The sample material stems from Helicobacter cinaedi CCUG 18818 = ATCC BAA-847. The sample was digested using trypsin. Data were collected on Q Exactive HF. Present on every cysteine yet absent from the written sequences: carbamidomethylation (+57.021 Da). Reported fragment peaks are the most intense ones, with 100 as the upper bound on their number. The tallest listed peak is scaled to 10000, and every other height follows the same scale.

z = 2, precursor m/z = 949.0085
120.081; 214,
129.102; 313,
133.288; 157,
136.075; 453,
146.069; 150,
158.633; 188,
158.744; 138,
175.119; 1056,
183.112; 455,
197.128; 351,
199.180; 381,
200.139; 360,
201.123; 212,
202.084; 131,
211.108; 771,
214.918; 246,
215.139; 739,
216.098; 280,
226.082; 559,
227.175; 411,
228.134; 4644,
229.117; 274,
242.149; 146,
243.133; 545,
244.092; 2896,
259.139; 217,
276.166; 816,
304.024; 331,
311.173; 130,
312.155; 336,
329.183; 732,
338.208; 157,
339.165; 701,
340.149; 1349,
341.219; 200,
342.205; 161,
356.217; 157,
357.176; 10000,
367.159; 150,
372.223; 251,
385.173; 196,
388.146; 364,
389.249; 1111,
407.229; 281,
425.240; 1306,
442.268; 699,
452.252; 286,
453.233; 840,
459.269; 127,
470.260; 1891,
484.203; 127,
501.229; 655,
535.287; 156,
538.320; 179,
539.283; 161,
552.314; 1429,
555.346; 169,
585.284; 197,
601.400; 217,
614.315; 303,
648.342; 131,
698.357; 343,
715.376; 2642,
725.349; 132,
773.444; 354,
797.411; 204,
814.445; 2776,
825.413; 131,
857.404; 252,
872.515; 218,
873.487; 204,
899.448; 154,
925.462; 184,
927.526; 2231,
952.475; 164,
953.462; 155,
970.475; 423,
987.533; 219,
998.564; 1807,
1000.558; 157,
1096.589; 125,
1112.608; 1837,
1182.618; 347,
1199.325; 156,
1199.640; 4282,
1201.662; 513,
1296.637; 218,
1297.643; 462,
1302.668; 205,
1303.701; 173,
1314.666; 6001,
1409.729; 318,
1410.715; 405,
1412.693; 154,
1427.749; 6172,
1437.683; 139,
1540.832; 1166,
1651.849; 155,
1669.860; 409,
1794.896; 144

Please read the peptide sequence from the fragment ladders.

The precursor at m/z 949.0085 with charge 2+ has a neutral mass of 1896.002 Da.

y ions read from the C-terminal end; the starting point is water plus a proton (19.018):
y1 175.119: +156.101 = R
y2 276.166: +101.047 = T
y3 389.249: +113.083 = L/I
y4 552.314: +163.065 = Y
y5 715.376: +163.062 = Y
y6 814.445: +99.069 = V
y7 927.526: +113.081 = L/I
y8 998.564: +71.038 = A
y9 1112.608: +114.044 = N
y10 1199.640: +87.032 = S
y11 1314.666: +115.026 = D
y12 1427.749: +113.083 = L/I
y13 1540.832: +113.083 = L/I
Final y -> MH+: 356.18 = an open gap

b ions read from the N-terminal end; the starting point is a proton (1.007):
b2 228.134: +227.127 = a gap that may be A + R, or L/I + N, or Q + V (this step gives no order)
b3 357.176: +129.042 = E
b4 470.260: +113.084 = L/I
b 899.448: +429.188 = an open gap
b 970.475: +71.027 = A

Putting the steps together: <gap 227.127>ELLDSNALVYYLTR. This is not a full sequence. Read L as L or I.

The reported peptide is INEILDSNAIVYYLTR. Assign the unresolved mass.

The gap of 227.127 is IN, calculated 227.127.
Peptide mass: 1895.999 Da (calculated).

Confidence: 99%
Peak labels: Y immonium = 136.075, y1 = 175.119, int LT-H2O = 197.128, int IL-CO = 199.180, a2 = 200.139, int LD-CO = 201.123, int SN = 202.084, b2-NH3 = 211.108, int LT = 215.139, int NE-CO = 216.098, int NE-H2O = 226.082, int IL = 227.175, b2 = 228.134, int LD = 229.117, int EI = 243.133, int NE = 244.092, y2-NH3 = 259.139, y2 = 276.166, a3 = 329.183, int EIL-H2O = 338.208, b3-H2O = 339.165, b3-NH3 = 340.149, int ILD = 342.205, int EIL = 356.217, b3 = 357.176, y3-NH3 = 372.223, int DSNA = 388.146, y3 = 389.249, a4 = 442.268, b4-H2O = 452.252, b4-NH3 = 453.233, b4 = 470.260, y4-NH3 = 535.287, int IVYY = 539.283, y4 = 552.314, y5 = 715.376, y6-NH3 = 797.411, y6 = 814.445, b8 = 899.448, y7 = 927.526, b9-H2O = 952.475, b9-NH3 = 953.462, b9 = 970.475, y8 = 998.564, y9 = 1112.608, y10 = 1199.640, y11-NH3 = 1297.643, y11 = 1314.666, y12-H2O = 1409.729, y12-NH3 = 1410.715, y12 = 1427.749, y13 = 1540.832